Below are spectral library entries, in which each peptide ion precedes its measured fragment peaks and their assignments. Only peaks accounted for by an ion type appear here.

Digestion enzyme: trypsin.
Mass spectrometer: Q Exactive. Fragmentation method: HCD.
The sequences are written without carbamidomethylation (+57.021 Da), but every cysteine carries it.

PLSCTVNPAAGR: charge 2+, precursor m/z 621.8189
175.119	47	y1
183.149	92	a2
211.144	31	b2
232.142	10	y2
280.166	10	b3-H2O
298.177	14	b3
471.268	42	y5
585.308	32	y6
684.382	22	y7
785.428	19	y8
945.458	24	y9
1032.489	100	y10
1145.580	20	y11
ID confidence: 0.99

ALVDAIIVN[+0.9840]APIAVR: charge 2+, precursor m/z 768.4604
141.102	25	int AP-CO
157.134	22	a2
169.097	55	int AP
175.119	19	y1
183.149	9	int PI-CO
185.129	25	b2
211.144	12	int PI
282.181	22	int API
286.141	13	int VDA
300.156	12	int DAI
399.224	17	b4
442.265	10	a5
470.262	28	b5
555.360	23	y5
583.349	13	b6
626.400	100	y6
741.422	42	y7
840.497	48	y8
953.579	40	y9
1066.668	14	y10
1252.719	9	y12
ID confidence: 0.99